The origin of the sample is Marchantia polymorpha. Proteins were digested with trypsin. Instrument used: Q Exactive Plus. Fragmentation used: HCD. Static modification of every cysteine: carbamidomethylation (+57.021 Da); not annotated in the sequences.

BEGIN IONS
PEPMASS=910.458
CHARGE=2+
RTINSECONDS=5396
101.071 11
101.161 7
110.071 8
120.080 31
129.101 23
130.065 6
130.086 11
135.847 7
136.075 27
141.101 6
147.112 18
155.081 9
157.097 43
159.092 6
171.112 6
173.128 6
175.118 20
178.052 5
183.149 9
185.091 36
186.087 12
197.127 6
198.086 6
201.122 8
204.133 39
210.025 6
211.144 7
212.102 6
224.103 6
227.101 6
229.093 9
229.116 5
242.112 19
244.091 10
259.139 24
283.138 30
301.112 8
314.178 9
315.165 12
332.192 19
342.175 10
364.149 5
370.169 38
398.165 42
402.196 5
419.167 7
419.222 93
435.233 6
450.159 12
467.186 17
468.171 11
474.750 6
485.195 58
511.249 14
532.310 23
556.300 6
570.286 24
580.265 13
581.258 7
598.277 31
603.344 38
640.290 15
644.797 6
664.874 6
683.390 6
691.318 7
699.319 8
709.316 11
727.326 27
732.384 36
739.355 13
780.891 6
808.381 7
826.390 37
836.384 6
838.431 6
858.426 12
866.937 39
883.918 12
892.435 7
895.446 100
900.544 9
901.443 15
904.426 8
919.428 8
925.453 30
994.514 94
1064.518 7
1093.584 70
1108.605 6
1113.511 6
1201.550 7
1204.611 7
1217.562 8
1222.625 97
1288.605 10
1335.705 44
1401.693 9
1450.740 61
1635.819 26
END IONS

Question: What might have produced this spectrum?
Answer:
* SPGQDIEVVYEAISQGK [almost certain, 99%]

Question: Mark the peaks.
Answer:
101.071	imm. Q
129.101	y_1-H2O
130.086	y_1-NH3
136.075	imm. Y
147.112	y_1
155.081	internal-PG
157.097	a_2
173.128	internal-IS-CO
185.091	b_2
186.087	internal-GQ
201.122	internal-IS
204.133	y_2
224.103	b_3-H2O
229.116	internal-DI
242.112	b_3
244.091	internal-QD
283.138	internal-PGQ
301.112	internal-GQD
314.178	y_3-H2O
315.165	y_3-NH3
332.192	y_3
342.175	a_4
364.149	internal-YEA
370.169	b_4
398.165	internal-PGQD
402.196	y_4-NH3
419.222	y_4
467.186	b_5-H2O
468.171	b_5-NH3
485.195	b_5
511.249	internal-PGQDI
532.310	y_5
570.286	a_6
580.265	b_6-H2O
581.258	b_6-NH3
598.277	b_6
603.344	y_6
640.290	internal-PGQDIE
709.316	b_7-H2O
727.326	b_7
732.384	y_7
780.891	y_14-H2O 2+
808.381	b_8-H2O
826.390	b_8
858.426	y_16-NH3 2+
866.937	y_16 2+
895.446	y_8
901.443	prec-H2O 2+
925.453	b_9
994.514	y_9
1093.584	y_10
1204.611	y_11-H2O
1217.562	b_11
1222.625	y_11
1288.605	b_12
1335.705	y_12
1401.693	b_13
1450.740	y_13
1635.819	y_15

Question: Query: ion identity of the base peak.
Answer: Ion: y_8. m/z: 895.446. Corresponds to the last 8 residues (YEAISQGK), charge 1+.

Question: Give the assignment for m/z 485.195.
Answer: Ion b_5 is the peak at m/z 485.195: the first 5 residues (SPGQD), charge 1+.